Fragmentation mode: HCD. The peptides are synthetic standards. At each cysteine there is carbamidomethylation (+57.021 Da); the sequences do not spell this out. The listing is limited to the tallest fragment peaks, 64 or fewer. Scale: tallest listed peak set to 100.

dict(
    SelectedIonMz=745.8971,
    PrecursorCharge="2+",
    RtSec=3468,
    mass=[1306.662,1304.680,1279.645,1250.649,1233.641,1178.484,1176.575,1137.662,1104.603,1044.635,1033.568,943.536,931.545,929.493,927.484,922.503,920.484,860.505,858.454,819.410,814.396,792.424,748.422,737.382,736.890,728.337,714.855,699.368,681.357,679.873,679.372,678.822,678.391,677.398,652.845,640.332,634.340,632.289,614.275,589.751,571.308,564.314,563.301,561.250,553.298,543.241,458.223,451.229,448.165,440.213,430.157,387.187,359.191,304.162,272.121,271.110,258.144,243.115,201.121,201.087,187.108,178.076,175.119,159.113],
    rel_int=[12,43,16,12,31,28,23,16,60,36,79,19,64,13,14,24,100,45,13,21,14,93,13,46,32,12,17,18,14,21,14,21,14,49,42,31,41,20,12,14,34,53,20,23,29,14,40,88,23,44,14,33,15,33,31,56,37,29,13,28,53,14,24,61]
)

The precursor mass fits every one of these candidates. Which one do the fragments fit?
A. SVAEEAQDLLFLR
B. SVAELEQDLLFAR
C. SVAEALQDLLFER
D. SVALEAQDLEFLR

C, namely SVAEALQDLLFER. The matched b and y ions number 8 for A, 8 for B, 20 for C and 14 for D.

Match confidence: 0.99
Explained peaks: 175.119: y1; 304.162: y2; 451.229: y3; 564.314: y4; 677.398: y5; 792.424: y6; 920.484: y7; 1033.568: y8; 1104.603: y9; 1233.641: y10; 1304.680: y11; 652.845: y11²⁺; 187.108: b2; 258.144: b3; 387.187: b4; 458.223: b5; 571.308: b6; 699.368: b7; 814.396: b8; 927.484: b9; 440.213: b5-H2O; 553.298: b6-H2O; 681.357: b7-H2O; 159.113: a2; 359.191: a4; 736.890: precursor-H2O²⁺; 737.382: precursor-NH3²⁺; 201.087: internal AE